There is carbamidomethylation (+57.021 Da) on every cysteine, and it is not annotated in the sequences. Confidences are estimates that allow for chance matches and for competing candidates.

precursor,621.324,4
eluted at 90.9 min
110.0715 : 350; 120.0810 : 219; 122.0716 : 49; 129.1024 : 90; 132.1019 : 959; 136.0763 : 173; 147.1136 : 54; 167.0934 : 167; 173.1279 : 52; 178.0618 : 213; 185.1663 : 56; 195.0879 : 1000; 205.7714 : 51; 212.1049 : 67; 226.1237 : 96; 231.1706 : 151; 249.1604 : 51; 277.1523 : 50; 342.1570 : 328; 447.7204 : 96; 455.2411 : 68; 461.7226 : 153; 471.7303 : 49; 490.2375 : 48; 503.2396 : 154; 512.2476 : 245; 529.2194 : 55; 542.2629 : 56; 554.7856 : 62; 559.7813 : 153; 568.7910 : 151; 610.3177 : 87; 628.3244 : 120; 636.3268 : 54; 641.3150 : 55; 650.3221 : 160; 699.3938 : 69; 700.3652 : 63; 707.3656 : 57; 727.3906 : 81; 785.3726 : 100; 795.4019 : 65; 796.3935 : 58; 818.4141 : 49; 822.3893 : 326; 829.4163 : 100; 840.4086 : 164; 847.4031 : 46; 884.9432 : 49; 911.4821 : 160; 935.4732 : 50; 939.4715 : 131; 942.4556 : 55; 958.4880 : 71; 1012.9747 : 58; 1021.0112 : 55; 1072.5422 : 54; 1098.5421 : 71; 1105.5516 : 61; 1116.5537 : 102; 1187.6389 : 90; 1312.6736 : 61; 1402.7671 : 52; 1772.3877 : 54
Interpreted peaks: 110.0715 (H immonium), 120.0810 (F immonium), 132.1019 (y1), 136.0763 (Y immonium), 167.0934 (a2), 195.0879 (b2), 231.1706 (y2), 342.1570 (b3), 455.2411 (b4), 461.7226 (b8(2+)), 503.2396 (b9-H2O(2+)), 512.2476 (b9(2+)), 529.2194 (int PDCR), 559.7813 (b10-H2O(2+)), 568.7910 (b10(2+)), 641.3150 (b11-H2O(2+)), 650.3221 (b11(2+)), 785.3726 (b7)
Interpretation: GHFLSGWHTIYLPDCRPLTVL, 0.99
Modifications: only the fixed ones
Chemical formula: C116H172N30O29S
Calculated monoisotopic mass: 2481.2627 Da
Cleavages seen: 10 of 20
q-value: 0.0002
Protein match: Ficolin-2 (FCN2, Q15485)
Position in protein: 112-132
Species: Homo sapiens
Precursor neutral mass: 2481.267 Da
Cleavage: one end was not made by the enzyme
Residues the ladder does not order: G1-H2, S5-W7, L12-T19

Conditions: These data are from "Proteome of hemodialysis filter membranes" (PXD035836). Derived from Homo sapiens. The sample: material: hemodialysis membrane eluate; clinical group: end stage renal disease; treatment: hemodialysis; extract: chaotropic buffer elution; time: day 5; method: Orbitrap Exploris 480 with FAIMS. Peptides were produced with trypsin as the protease. Peptide fragmentation: HCD.